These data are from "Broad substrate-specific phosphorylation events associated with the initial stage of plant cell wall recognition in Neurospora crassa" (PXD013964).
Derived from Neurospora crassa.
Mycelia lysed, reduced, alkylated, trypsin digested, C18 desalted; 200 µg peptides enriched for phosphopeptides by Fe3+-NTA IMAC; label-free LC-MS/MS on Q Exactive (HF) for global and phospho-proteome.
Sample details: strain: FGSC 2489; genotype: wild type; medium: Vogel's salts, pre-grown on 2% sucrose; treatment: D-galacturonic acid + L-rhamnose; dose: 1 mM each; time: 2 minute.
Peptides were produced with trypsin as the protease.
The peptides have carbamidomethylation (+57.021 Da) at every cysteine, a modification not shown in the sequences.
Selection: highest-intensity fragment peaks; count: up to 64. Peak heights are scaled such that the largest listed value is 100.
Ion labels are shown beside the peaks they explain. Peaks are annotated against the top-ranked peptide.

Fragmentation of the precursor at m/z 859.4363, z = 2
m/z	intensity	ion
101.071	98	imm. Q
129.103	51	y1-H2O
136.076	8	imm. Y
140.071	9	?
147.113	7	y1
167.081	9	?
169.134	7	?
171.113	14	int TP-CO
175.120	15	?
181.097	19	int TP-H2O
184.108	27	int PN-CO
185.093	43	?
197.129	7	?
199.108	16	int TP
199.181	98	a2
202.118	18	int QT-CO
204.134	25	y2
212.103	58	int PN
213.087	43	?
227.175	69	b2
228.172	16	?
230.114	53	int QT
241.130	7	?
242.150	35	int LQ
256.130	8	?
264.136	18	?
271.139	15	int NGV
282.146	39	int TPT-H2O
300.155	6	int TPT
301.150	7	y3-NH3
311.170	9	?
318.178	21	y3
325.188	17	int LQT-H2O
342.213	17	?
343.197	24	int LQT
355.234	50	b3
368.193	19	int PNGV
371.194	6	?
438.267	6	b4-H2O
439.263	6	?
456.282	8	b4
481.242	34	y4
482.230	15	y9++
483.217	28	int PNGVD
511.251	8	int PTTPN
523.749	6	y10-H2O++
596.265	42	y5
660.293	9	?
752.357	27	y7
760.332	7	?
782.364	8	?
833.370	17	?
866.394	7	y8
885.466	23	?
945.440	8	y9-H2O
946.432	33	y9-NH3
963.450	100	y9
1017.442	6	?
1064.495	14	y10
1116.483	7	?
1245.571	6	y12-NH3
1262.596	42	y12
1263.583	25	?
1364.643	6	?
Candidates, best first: {"ILQTPTTPNGVDYNGK": 0.99}
Modifications: none | Elemental formula: C75H120N20O26 | Calculated mass: 1716.8683 Da | Share of listed intensity explained: 78% | Bond coverage: 12 of 15 | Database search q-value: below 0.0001 | Organism: Neurospora crassa | Order not shown by the fragments: P5-T6, G10-V11